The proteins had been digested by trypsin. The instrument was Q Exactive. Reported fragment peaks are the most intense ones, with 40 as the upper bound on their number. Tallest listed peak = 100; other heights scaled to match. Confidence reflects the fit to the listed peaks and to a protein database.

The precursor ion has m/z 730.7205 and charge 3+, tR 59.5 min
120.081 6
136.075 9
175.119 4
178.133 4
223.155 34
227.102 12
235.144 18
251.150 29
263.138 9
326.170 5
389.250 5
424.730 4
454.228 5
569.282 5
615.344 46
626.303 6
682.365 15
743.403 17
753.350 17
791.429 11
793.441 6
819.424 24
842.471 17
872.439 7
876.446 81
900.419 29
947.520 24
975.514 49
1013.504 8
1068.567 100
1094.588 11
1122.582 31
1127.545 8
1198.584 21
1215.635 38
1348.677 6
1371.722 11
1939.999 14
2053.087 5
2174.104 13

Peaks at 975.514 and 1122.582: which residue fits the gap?
The separation is 147.068, consistent with phenylalanine (F) at residue mass 147.068.

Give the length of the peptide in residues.
Peptide length = 19 residues.

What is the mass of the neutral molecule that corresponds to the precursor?
Applying (m/z − 1.00728) × 3 yields 2189.140 Da.

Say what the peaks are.
175.119 y1, 389.250 y3, 615.344 y5, 743.403 y6, 842.471 y7, 1068.567 y9, 1215.635 y10, 1371.722 y12, 1939.999 y17, 2053.087 y18, 251.150 b2, 682.365 b6, 819.424 b7, 876.446 b8, 975.514 b9, 1122.582 b10, 1348.677 b12, 223.155 a2, 791.429 a7, 947.520 a9, 1094.588 a10, 227.102 int PE, 326.170 int PEV, 454.228 int PEVQ, 120.081 imm(F)

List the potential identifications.
  HIFNLGHGVFPEVQPETLR [confident]
Probable co-eluting peptide: YVANLFFENSTR/2 at m/z 730.86, with 263.138 b2, 753.350 y6, 900.419 y7, 1013.504 y8, 1127.545 y9, 1198.584 y10